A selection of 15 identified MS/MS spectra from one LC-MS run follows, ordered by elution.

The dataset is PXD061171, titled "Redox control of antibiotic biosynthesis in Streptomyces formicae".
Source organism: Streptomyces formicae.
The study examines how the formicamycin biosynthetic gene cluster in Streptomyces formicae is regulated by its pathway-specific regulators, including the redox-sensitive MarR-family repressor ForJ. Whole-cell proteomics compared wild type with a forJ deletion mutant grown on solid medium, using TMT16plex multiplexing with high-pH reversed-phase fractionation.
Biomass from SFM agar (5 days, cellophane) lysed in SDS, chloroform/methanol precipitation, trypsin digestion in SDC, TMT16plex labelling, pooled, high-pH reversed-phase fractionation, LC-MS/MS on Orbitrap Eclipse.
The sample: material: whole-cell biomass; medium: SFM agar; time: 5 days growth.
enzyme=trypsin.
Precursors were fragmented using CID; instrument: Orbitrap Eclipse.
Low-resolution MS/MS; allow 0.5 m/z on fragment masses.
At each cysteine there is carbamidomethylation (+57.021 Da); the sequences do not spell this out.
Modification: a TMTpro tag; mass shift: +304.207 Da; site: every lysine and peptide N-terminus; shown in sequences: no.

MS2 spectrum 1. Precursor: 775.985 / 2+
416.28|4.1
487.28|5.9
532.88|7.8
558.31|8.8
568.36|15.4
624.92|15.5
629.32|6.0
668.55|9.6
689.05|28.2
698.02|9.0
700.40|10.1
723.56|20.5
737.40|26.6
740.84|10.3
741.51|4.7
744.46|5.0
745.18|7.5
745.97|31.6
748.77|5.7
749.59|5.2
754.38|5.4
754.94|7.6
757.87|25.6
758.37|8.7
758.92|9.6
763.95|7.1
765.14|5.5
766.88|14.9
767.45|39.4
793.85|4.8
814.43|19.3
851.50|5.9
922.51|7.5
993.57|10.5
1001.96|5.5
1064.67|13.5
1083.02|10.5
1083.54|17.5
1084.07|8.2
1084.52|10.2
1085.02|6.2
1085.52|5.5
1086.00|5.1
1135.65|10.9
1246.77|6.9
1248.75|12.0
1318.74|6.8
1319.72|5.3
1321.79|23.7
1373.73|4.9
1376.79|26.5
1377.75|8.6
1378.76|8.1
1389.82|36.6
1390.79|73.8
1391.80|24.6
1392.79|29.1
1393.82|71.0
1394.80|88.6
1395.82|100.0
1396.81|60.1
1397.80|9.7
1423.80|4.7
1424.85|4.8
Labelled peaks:
  416.28 y3
  487.28 y4
  558.31 y5
  629.32 y6
  700.40 y7
  814.43 y8
  737.40 b1
  851.50 b2
  922.51 b3
  993.57 b4
  1064.67 b5
  532.88 b5++
  1135.65 b6
  568.36 b6++
  1248.75 b7
  624.92 b7++
  1376.79 b8
  689.05 b8++
  766.88 precursor-H2O++
  1377.75 b8 iso1
Best match: KNAAAALQR
Confidence: 99%
Not ruled out: none

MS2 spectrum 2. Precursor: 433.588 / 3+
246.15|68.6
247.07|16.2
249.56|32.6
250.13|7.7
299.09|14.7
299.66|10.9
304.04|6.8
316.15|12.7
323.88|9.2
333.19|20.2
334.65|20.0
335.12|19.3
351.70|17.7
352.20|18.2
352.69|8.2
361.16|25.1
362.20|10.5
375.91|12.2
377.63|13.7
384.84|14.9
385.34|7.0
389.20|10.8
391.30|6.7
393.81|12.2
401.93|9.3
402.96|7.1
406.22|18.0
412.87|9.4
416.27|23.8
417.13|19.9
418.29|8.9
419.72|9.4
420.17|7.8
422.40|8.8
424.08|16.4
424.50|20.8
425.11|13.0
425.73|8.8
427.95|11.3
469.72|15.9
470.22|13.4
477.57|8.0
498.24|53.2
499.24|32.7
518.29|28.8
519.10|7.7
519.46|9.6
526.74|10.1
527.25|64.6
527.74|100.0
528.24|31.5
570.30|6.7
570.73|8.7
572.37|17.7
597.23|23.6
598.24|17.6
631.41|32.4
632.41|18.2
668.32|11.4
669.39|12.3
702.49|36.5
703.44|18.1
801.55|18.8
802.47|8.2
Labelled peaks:
  246.15 y2
  361.16 y3
  498.24 y4
  249.56 y4++
  597.23 y5
  299.09 y5++
  668.32 y6
  334.65 y6++
  391.30 y7++
  419.72 y8++
  518.29 b3
  631.41 b4
  702.49 b5
  351.70 b5++
  801.55 b6
  527.74 b8++
  469.72 b7++ or y9++
  519.10 b3 iso1
  703.44 b5 iso1
  802.47 b6 iso1
Best match: GVGLAVHDAR
Confidence: 99%
Not ruled out: none

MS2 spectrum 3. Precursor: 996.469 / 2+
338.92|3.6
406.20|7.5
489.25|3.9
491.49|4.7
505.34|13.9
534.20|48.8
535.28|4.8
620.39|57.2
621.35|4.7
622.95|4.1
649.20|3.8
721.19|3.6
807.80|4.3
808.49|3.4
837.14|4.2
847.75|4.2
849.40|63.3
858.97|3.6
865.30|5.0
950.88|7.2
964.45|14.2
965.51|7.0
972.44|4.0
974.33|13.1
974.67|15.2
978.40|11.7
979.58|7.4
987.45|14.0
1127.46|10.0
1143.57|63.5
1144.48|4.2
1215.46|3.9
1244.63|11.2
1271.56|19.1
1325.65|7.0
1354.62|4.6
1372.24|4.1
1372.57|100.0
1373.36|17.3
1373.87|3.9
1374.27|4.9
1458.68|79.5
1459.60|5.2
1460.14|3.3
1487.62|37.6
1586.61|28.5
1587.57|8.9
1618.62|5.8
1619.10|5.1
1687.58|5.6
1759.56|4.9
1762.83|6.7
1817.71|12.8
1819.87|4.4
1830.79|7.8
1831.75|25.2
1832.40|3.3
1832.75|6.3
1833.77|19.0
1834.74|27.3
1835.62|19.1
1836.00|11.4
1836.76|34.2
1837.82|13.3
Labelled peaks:
  534.20 y5
  649.20 y6
  849.40 y8
  964.45 y9
  1127.46 y10
  1271.56 y12
  1372.57 y13
  1487.62 y14
  1586.61 y15
  406.20 b1
  505.34 b2
  620.39 b3
  1143.57 b8
  1244.63 b9
  1458.68 b11
  1618.62 b12
  1817.71 b15
  1354.62 y13-H2O
  1325.65 b10-H2O
  987.45 precursor-H2O++
  535.28 y5 iso1
  621.35 b3 iso1
  965.51 y9 iso1
  1144.48 b8 iso1
  1459.60 b11 iso1
  1587.57 y15 iso1
Best match: TVDTGSYDTVDCAGAR
Confidence: 99%
Not ruled out: none

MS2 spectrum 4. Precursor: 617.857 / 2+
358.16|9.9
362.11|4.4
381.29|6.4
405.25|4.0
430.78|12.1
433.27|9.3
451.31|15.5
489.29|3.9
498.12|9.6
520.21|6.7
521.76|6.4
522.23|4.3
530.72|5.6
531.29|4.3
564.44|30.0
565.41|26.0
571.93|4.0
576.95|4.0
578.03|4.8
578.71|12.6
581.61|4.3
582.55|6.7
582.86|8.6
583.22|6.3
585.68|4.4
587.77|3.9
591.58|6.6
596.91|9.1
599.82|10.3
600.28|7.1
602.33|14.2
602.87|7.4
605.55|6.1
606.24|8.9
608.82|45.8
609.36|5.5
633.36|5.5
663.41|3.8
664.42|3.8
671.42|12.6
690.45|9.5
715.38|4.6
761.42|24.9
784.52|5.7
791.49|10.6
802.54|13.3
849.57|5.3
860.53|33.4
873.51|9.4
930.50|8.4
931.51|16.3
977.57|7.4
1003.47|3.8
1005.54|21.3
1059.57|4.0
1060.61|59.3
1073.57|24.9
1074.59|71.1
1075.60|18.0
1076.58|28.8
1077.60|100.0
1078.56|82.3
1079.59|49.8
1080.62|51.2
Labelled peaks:
  602.33 y6
  715.38 y7
  802.54 y8
  873.51 y9
  362.11 b1
  433.27 b2
  520.21 b3
  633.36 b4
  690.45 b5
  761.42 b6
  860.53 b7
  931.51 b8
  1060.61 b9
  784.52 y8-H2O
  405.25 a2
  358.16 y3-NH3 or y7++
  608.82 precursor-H2O++
Best match: GASLGAVAER
Confidence: 99%
Not ruled out: none

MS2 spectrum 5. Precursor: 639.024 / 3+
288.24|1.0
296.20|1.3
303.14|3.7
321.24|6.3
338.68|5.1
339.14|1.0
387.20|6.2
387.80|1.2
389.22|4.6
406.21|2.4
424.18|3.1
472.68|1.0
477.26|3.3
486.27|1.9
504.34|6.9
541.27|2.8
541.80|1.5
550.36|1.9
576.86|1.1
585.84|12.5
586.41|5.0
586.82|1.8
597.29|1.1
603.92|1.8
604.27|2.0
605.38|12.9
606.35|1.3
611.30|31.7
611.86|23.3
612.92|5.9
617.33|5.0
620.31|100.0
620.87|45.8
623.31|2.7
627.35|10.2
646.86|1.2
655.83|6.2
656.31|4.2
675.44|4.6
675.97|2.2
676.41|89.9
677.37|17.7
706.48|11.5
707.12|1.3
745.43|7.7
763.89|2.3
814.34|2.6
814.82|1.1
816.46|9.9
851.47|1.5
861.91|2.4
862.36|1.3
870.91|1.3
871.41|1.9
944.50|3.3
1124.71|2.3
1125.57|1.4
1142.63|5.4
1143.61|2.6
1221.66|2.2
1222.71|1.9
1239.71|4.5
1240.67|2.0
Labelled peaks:
  389.22 y3
  504.34 y4
  617.33 y5
  745.43 y6
  816.46 y7
  944.50 y8
  1142.63 y10
  1239.71 y11
  620.31 y11++
  655.83 y12++
  406.21 b1
  605.38 b3
  676.41 b4
  585.84 b9++
  706.48 b11++
  763.89 b12++
  1221.66 y11-H2O
  611.30 y11-H2O++
  541.27 b8-H2O++
  606.35 b3 iso1
  677.37 b4 iso1
  1143.61 y10 iso1
  1222.71 y11-H2O iso1
  1240.67 y11 iso1
Best match: TAQAPPTQAQLDTLR
Confidence: 99%
Not ruled out: none

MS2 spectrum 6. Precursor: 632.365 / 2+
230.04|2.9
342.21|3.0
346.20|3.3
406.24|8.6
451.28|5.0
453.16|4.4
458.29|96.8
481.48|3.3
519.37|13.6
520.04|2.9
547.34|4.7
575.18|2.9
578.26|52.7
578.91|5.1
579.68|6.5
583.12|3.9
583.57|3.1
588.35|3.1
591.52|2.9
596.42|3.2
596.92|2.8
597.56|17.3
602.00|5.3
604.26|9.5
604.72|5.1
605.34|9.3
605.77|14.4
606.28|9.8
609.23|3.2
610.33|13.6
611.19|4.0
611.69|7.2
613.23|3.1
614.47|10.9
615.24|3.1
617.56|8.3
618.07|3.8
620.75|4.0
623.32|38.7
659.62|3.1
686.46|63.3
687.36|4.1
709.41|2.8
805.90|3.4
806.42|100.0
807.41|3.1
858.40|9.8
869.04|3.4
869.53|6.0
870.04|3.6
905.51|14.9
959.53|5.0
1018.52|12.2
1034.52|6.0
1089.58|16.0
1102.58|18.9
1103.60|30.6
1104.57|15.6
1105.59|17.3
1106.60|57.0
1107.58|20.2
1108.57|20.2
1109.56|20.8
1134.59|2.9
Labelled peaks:
  458.29 y4
  686.46 y6
  858.40 y8
  406.24 b1
  578.26 b3
  806.42 b5
  905.51 b6
  1018.52 b7
  1089.58 b8
  342.21 y3-NH3
  623.32 precursor-H2O++
  687.36 y6 iso1
  807.41 b5 iso1
Best match: TGDLDVLAR
Confidence: 99%
Not ruled out: none

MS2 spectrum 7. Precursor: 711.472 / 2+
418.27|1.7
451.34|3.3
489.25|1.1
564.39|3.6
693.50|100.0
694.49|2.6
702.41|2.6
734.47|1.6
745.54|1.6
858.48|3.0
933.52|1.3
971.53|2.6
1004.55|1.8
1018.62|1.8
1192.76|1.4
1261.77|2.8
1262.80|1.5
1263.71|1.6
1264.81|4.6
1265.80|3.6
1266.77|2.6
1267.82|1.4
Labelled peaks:
  451.34 y1
  564.39 y2
  418.27 b1
  489.25 b2
  858.48 b6
  971.53 b7
  702.41 precursor-H2O++
Best match: LAQAGLLK
Confidence: 90%
Not ruled out: none

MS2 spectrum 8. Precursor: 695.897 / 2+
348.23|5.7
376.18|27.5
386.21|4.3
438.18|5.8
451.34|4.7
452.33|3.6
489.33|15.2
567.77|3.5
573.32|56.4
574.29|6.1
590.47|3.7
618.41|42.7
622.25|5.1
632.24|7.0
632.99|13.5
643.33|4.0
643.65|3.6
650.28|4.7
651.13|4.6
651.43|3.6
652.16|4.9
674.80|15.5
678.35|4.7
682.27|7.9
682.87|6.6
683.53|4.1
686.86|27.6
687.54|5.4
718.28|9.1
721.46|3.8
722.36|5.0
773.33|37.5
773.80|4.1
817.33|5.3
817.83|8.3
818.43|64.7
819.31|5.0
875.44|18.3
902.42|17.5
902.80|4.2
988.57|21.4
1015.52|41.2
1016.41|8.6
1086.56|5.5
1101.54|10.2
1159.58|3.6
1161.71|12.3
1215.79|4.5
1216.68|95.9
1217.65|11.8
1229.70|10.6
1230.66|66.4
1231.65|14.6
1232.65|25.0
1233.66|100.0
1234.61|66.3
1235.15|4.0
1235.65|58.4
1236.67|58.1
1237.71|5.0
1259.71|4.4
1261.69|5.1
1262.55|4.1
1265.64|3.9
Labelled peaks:
  573.32 y5
  773.33 y7
  902.42 y8
  1015.52 y9
  376.18 b1
  489.33 b2
  618.41 b3
  818.43 b5
  875.44 b6
  988.57 b7
  1101.54 b8
  1216.68 b9
  386.21 y3-NH3
  348.23 a1
  590.47 a3
  686.86 precursor-H2O++
  574.29 y5 iso1
  819.31 b5 iso1
  1016.41 y9 iso1
  1217.65 b9 iso1
Best match: ALEAEGLLDR
Confidence: 99%
Not ruled out: none

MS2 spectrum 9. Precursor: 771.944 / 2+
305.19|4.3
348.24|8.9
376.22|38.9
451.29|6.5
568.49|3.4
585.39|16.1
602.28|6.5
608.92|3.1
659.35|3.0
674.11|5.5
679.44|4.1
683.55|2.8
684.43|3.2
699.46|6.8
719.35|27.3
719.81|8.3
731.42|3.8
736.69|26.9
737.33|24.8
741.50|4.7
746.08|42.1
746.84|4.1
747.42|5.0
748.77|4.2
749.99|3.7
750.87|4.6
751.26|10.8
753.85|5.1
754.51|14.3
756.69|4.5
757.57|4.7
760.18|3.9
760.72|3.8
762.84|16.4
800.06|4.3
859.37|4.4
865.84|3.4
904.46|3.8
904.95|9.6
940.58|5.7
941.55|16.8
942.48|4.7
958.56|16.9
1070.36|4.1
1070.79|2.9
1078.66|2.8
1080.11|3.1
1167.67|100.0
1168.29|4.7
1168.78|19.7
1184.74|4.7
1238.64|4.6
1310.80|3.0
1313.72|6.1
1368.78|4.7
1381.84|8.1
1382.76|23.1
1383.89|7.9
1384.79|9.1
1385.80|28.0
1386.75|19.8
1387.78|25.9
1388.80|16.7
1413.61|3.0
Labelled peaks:
  585.39 y5
  684.43 y6
  941.55 y9
  1167.67 y11
  376.22 b1
  602.28 b3
  659.35 b4
  859.37 b6
  958.56 b7
  1184.74 b9
  1368.78 b11
  940.58 b7-H2O
  348.24 a1
  754.51 b5-H2O or y7-NH3
  762.84 precursor-H2O++
  942.48 y9 iso1
Best match: APEGLSVPEALR
Confidence: 99%
Not ruled out: none

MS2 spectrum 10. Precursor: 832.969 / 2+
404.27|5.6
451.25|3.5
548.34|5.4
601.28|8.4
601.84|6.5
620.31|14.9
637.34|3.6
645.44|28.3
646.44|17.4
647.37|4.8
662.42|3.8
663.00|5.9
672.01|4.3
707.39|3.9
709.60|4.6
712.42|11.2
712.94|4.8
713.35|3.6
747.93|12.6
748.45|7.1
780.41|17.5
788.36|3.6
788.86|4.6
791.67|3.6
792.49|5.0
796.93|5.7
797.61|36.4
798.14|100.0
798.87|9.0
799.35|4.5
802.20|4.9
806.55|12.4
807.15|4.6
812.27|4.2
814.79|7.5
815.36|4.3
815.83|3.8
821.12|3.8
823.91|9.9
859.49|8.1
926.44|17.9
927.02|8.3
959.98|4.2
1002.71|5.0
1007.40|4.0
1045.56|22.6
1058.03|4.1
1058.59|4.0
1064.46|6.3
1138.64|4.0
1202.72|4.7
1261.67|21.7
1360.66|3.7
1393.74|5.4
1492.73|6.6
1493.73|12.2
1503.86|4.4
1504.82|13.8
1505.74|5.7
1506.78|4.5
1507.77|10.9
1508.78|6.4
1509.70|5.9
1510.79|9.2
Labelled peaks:
  859.49 y9
  1045.56 y11
  1261.67 y13
  404.27 b1
  620.31 b3
  707.39 b4
  806.55 b5
  1138.64 b9
  1393.74 b12
  788.36 b5-H2O
  823.91 precursor-H2O++
Best match: VTDSVGGFAAALPR
Confidence: 90%
Not ruled out: none

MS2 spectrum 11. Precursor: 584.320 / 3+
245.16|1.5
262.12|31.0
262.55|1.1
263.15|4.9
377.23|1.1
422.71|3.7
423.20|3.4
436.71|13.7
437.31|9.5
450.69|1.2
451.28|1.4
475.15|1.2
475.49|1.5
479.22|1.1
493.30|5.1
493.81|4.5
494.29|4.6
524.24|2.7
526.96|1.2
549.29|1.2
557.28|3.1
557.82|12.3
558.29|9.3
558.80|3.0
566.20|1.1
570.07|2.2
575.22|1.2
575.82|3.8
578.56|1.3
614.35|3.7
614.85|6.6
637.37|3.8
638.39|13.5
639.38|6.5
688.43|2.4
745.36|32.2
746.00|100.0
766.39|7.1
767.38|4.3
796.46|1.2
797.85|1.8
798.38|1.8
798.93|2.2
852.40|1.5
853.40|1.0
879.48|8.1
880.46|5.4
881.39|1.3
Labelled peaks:
  262.12 y2
  524.24 y4
  637.37 y5
  766.39 y6
  879.48 y7
  557.28 y9++
  638.39 b3
  436.71 b5++
  493.30 b6++
  558.29 b7++
  614.35 b8++
  745.36 b10++
  639.38 b3 iso1
  767.38 y6 iso1
  880.46 y7 iso1
Best match: GIYPHLELFDSR
Confidence: 99%
Not ruled out: none

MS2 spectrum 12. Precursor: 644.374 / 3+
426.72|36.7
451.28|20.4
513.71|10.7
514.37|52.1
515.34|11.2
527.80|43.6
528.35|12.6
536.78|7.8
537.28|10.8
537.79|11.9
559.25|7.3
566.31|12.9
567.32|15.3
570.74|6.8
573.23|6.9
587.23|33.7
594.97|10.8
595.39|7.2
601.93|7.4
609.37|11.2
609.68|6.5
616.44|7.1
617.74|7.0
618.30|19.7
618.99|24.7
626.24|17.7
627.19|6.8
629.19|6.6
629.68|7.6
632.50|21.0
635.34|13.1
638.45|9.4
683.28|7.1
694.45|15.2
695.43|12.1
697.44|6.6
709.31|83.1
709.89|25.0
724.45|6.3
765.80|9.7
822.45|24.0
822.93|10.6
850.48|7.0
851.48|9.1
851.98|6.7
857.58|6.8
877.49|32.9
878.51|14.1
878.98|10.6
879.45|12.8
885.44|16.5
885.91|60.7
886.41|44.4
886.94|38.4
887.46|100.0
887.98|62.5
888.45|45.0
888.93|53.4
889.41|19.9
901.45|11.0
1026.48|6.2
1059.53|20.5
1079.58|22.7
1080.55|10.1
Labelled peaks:
  514.37 y4
  877.49 y7
  1079.58 y9
  426.72 b2++
  527.80 b4++
  709.31 b7++
  765.80 b8++
  822.45 b9++
  878.98 b10++
  638.45 precursor-H2O+++
  515.34 y4 iso1
  878.51 y7 iso1
  1080.55 y9 iso1
Best match: KDSDFTDLLLR
Confidence: 99%
Not ruled out: none

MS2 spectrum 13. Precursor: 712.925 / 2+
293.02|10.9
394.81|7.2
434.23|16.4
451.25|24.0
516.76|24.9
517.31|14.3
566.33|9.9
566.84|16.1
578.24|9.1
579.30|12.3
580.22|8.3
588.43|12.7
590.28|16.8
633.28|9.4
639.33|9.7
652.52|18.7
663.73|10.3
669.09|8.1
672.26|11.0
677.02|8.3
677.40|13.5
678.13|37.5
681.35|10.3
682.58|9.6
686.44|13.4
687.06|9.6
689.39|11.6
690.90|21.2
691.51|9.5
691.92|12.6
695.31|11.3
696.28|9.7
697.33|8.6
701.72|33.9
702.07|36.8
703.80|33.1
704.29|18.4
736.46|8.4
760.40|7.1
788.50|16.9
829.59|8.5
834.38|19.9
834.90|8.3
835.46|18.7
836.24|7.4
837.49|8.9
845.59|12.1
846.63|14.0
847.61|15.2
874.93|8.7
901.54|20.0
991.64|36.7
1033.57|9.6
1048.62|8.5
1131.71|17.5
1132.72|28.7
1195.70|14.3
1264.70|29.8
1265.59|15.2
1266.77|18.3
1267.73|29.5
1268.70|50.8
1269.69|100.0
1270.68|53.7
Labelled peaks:
  736.46 y6
  835.46 y7
  991.64 y9
  434.23 b1
  590.28 b3
  689.39 b4
  788.50 b5
  394.81 b5++
  901.54 b6
  1048.62 b7
  1131.71 b8-H2O
  760.40 a5
  703.80 precursor-H2O++
Best match: EGVVVLFTTR
Confidence: 90%
Not ruled out: none

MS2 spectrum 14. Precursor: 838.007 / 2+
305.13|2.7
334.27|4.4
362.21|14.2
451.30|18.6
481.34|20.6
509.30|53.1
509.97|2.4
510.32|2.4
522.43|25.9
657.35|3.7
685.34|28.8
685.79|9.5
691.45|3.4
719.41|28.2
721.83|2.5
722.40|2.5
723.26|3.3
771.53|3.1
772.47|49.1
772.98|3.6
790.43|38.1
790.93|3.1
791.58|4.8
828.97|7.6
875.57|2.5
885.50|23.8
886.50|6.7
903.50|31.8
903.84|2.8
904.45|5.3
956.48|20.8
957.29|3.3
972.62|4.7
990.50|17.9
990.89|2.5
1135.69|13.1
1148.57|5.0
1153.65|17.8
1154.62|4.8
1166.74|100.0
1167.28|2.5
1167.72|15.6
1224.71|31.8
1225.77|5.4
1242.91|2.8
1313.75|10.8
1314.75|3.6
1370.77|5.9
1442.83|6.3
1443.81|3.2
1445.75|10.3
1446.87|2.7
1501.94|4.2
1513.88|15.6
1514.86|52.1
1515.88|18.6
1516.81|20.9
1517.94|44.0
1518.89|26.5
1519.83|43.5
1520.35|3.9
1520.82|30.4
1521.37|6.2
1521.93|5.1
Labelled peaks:
  451.30 y1
  522.43 y2
  685.34 y3
  772.47 y4
  885.50 y5
  956.48 y6
  1166.74 y8
  1313.75 y9
  657.35 y9++
  362.21 b1
  509.30 b2
  719.41 b4
  790.43 b5
  903.50 b6
  990.50 b7
  1153.65 b8
  1224.71 b9
  1148.57 y8-H2O
  972.62 b7-H2O
  1135.69 b8-H2O
  334.27 a1
  481.34 a2
  691.45 a4
  875.57 a6
  828.97 precursor-H2O++
  886.50 y5 iso1
  957.29 y6 iso1
  1154.62 b8 iso1
  1225.77 b9 iso1
  1314.75 y9 iso1
Best match: GFPLALSYAK
Confidence: 99%
Not ruled out: none

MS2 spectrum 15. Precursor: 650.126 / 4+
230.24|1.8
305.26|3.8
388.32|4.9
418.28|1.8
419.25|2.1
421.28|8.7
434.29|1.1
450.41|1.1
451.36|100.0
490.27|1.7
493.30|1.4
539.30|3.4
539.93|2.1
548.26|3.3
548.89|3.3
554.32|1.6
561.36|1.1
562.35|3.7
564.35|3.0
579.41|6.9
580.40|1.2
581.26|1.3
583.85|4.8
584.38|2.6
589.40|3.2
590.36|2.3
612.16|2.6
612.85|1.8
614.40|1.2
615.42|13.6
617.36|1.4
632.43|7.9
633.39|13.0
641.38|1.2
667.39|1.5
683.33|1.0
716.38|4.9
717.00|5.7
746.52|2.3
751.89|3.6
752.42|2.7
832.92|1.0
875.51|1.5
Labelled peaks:
  451.36 y1
  564.35 y2
  751.89 y14++
  562.35 b3
  633.39 b4
  615.42 b4-H2O
  421.28 a2
Best match: SGLAFDTVAGAADALGAAGLIK
Confidence: 90%
Not ruled out: none